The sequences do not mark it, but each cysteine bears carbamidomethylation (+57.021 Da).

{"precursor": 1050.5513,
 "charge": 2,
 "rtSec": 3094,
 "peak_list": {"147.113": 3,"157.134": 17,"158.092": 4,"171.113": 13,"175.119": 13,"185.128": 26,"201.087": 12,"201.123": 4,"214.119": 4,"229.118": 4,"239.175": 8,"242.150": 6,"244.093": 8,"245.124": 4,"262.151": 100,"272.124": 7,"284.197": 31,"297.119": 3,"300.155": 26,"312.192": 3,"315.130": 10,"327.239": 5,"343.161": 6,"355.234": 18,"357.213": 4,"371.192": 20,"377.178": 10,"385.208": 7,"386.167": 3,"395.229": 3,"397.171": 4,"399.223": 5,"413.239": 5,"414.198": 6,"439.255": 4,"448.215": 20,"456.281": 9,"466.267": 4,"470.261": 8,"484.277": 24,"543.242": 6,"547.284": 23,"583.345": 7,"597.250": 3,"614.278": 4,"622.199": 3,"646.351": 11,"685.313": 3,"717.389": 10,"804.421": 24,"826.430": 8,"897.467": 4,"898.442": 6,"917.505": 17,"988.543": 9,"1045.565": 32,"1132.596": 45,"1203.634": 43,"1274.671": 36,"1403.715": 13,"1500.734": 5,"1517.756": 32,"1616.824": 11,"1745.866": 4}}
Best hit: AIVAEVNEAASGALSAVVADSR
Conf.: confident
Also possible: n/a
Modified residues: none | Elemental formula: C88H150N26O33 | Error: +1.0 ppm | Explained intensity: 90% | Protein: Large ribosomal subunit protein uL10 (rplJ, B6ENR5) | Protein positions: 10-31 | Organism: Aliivibrio salmonicida | Residues whose order the peaks leave open: A1-I2
Peak labels:
- a2, 157.134
- y1-NH3, 158.092
- internal VA, 171.113
- y1, 175.119
- b2, 185.128
- internal AE, 201.087
- internal LS, 201.123
- internal VN, 214.119
- internal EV, 229.118
- internal GAL, 242.150
- internal NE, 244.093
- y2-NH3, 245.124
- y2, 262.151
- internal EAA, 272.124
- b3, 284.197
- internal NEA-H2O, 297.119
- internal VAE, 300.155
- internal NEA, 315.130
- a4, 327.239
- internal EVN, 343.161
- b4, 355.234
- internal SAVV, 357.213
- y3, 377.178
- internal VVAD, 385.208
- internal NEAA, 386.167
- internal VAEV, 399.223
- internal IVAE, 413.239
- internal AEVN, 414.198
- y4, 448.215
- a5, 456.281
- b5-H2O, 466.267
- b5, 484.277
- y5, 547.284
- b6, 583.345
- y6, 646.351
- y7, 717.389
- y8, 804.421
- b8, 826.430
- b9, 897.467
- y9, 917.505
- y10, 988.543
- y11, 1045.565
- y12, 1132.596
- y13, 1203.634
- y14, 1274.671
- y15, 1403.715
- y16-NH3, 1500.734
- y16, 1517.756
- y17, 1616.824
- y18, 1745.866

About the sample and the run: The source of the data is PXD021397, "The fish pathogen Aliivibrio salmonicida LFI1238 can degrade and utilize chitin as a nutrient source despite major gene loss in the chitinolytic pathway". The sample material stems from Aliivibrio salmonicida LFI1238. The sample: strain: LFI1238; medium: minimal medium with 1% beta-chitin as sole carbon source; time: mid-exponential phase. The proteins were cleaved with trypsin. Acquired on Q Exactive with HCD.